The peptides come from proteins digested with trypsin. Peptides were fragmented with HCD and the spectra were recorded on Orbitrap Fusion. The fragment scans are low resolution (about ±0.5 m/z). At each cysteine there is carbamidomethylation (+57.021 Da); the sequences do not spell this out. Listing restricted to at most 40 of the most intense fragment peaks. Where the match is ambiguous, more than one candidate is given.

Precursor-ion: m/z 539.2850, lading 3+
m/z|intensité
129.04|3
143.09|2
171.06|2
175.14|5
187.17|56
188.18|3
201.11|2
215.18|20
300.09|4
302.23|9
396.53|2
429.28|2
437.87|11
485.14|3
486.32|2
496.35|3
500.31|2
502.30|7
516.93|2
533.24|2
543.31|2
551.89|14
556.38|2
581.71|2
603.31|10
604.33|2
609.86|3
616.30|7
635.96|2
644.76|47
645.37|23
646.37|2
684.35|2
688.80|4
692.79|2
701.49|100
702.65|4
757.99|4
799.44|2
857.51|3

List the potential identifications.
TLLGEVEGVDTGNRR
Estimated probability: 99%

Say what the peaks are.
mz,ion
701.49,y13++
187.17,a2+
644.76,y12++
215.18,b2+
551.89,y10++
437.87,y8++
603.31,y5+
302.23,y5++
616.30,y11++
175.14,y1+
757.99,y14++
300.09,a3+
496.35,b5-H2O+
857.51,y8-NH3+
635.96,y12-H2O++
604.33,y5+ iso1

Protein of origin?
NADH:ubiquinone reductase (non-electrogenic) (HKX05_05155, A0A7Y7QYK3, Sphingomonas sanguinis), residues 84 to 98.

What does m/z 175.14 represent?
m/z 175.14 is assigned as y1+, that is, the last residue (R), charge 1+.

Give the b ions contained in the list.
b2.